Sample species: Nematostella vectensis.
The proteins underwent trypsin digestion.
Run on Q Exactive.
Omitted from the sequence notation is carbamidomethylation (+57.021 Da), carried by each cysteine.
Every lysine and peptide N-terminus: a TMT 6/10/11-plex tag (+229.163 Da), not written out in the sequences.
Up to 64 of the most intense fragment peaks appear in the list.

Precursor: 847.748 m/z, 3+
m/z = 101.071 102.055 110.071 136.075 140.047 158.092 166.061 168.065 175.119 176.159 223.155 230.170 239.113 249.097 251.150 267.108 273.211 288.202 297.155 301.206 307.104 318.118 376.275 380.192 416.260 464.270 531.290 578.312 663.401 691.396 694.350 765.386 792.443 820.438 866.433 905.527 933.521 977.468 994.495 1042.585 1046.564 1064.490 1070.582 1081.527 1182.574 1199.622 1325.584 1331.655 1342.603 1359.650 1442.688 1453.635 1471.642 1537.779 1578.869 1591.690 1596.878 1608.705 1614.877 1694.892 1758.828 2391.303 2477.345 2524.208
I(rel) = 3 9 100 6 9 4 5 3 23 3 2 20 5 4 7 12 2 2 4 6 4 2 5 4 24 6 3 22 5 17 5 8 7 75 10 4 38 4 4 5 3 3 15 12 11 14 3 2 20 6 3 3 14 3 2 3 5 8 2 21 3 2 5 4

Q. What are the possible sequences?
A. {"AYNIEIHECTSQTAYDQLR": 0.99}

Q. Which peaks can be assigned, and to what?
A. 101.071 = Imm-Q, 102.055 = Imm-E, 110.071 = Imm-H, 136.075 = Imm-Y, 158.092 = y1-NH3, 175.119 = y1, 223.155 = int(IH-CO), 230.170 = intact tag, 239.113 = int(HE-CO), 249.097 = int(HE-H2O), 251.150 = int(IH), 267.108 = int(HE), 273.211 = a1, 288.202 = y2, 301.206 = b1, 380.192 = int(EIH), 416.260 = y3, 464.270 = b2, 531.290 = y4, 578.312 = b3, 663.401 = a4, 691.396 = b4, 694.350 = y5, 765.386 = y6, 792.443 = a5, 820.438 = b5, 866.433 = y7, 905.527 = a6, 933.521 = b6, 977.468 = y8-NH3, 994.495 = y8, 1042.585 = a7, 1064.490 = y9-NH3, 1070.582 = b7, 1081.527 = y9, 1182.574 = y10, 1199.622 = b8, 1325.584 = y11-NH3, 1331.655 = a9, 1342.603 = y11, 1359.650 = b9, 1442.688 = b10-H2O, 1453.635 = y12-H2O, 1471.642 = y12, 1591.690 = y13-NH3, 1608.705 = y13, 1758.828 = b13-H2O

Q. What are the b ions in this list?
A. b1, b2, b3, b4, b5, b6, b7, b8 and b9.

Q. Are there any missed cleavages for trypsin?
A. Zero missed sites.

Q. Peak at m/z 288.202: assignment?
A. mz=288.202; ion=y2; description=the last 2 residues (LR), charge 1+

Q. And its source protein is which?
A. Uncharacterized protein (NEMVEDRAFT_v1g17158, A7SFJ4), residues 14 to 32.